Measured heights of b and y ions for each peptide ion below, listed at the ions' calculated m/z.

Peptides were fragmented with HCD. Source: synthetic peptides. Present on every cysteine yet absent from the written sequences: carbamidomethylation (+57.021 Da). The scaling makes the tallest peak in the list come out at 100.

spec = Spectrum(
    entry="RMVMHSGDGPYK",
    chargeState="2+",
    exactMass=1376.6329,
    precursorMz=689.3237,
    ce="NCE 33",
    mz=[147.113,288.149,310.176,371.678,387.217,400.189,407.229,457.702,464.250,486.213,518.258,534.739,579.277,611.273,616.271,636.299,655.317,723.331,742.349,799.370,860.390,914.397,971.419,991.430,1068.471,1090.499,1221.539,1231.535],
    i=[16,3,7,4,8,3,20,12,92,51,16,49,5,1,22,12,28,19,11,7,8,100,30,6,2,3,6,10],
    ann=["y1","b2","y2","b6^2","b3","b7^2","y3","b8^2","y4","b9^2","b4","b10^2","y5","y11^2","b11^2","y6","b5","y7","b6","b7","y8","b8","b9","y9","b10","y10","y11","b11"]
)

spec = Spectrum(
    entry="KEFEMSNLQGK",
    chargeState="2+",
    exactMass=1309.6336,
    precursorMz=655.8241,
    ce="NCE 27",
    mz=[147.113,204.134,258.145,332.193,405.213,445.277,534.256,559.320,582.771,646.352,665.296,752.328,777.392,866.371,906.435,979.455,1053.503,1107.514,1164.535,1182.546],
    i=[17,58,18,27,15,8,13,9,4,32,11,6,45,15,31,24,100,24,16,74],
    ann=["y1","y2","b2","y3","b3","y4","b4","y5","b10^2","y6","b5","b6","y7","b7","y8","b8","y9","b9","b10","y10"]
)

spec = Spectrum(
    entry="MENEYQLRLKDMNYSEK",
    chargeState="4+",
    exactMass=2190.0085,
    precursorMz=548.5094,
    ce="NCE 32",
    mz=[147.113,261.090,276.155,363.187,375.133,504.176,507.732,508.933,526.251,563.287,564.274,606.301,640.294,642.324,644.316,687.330,698.866,762.896,771.334,844.427,886.361,908.949,958.438,965.970,1127.540],
    i=[51,57,11,28,7,3,3,4,23,20,5,16,20,25,59,27,49,60,30,100,32,39,4,11,3],
    ann=["y1","b2","y2","y3","b3","b4","y8^2","y12^3","y4","y13^3","y9^2","y14^3","y5","y10^2","y15^3","y16^3","y11^2","y12^2","y6","y13^2","y7","y14^2","b15^2","y15^2","y9"]
)

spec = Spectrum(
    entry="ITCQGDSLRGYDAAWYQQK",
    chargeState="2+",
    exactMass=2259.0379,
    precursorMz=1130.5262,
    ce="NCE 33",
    mz=[147.113,275.171,403.230,566.293,683.806,719.325,752.373,754.844,793.392,847.883,894.447,1023.460,1031.494,1073.984,1251.579,1366.606,1437.643,1508.680,1585.776,1694.759,1857.823,1985.881],
    i=[16,31,25,62,18,12,22,17,23,13,33,19,16,20,12,100,24,100,19,60,36,24],
    ann=["y1","y2","y3","y4","b12^2","b13^2","y5","b14^2","y13^2","b15^2","y7","y17^2","b9","y18^2","b11","b12","b13","b14","y13","b15","b16","b17"]
)